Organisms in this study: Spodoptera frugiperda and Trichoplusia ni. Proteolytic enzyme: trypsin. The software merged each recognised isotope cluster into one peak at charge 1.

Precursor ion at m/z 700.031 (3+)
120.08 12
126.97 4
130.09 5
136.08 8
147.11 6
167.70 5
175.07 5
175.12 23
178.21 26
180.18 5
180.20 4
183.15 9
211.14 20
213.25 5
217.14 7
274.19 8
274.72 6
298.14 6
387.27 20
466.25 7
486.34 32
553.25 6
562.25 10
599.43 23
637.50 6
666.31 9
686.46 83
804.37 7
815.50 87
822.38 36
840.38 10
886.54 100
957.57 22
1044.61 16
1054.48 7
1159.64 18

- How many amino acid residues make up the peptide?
  Its length is 20 residues.

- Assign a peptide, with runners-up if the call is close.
  ITHNAESSVDSAAESLVLVR [0.99]

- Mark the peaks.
  175.07 is int. SS; 175.12 is y1; 274.19 is y2; 387.27 is y3; 466.25 is b4; 486.34 is y4; 562.25 is b11-H2O^2; 599.43 is y5; 666.31 is b6; 686.46 is y6; 815.50 is y7; 822.38 is b8-H2O; 840.38 is b8; 886.54 is y8; 957.57 is y9; 1044.61 is y10; 1054.48 is b10; 1159.64 is y11

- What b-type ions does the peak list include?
  b4, b6, b8 and b10.

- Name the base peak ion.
  The peak at m/z 886.54 comes from y8, that is, the last 8 residues (AESLVLVR), charge 1+.

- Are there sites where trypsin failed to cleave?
  Count: 0.